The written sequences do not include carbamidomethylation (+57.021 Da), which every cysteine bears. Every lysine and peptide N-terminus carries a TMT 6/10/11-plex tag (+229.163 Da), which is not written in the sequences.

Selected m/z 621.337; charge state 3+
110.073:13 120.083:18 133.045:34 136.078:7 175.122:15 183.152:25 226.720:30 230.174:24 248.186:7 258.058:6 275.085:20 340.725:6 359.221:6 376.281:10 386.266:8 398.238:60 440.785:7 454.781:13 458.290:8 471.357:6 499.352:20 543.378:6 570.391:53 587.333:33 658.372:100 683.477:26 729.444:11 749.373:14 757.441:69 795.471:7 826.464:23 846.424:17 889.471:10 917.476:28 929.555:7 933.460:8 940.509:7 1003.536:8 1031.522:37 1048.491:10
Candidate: VGIALMDSPEGTTWR (almost certain)
Precursor neutral mass: 1860.989 Da
Ions assigned:
y1	175.122
whole tag	230.174
b2	386.266
a3	471.357
b3	499.352
b4	570.391
b5	683.477
y6	749.373
y7	846.424
b7	929.555
y8	933.460
y9	1048.491

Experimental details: Species: Arabidopsis thaliana. Experimental condition: material: whole seedlings. The protein sample was treated with trypsin for digestion. Instrument and fragmentation method: Q Exactive, HCD.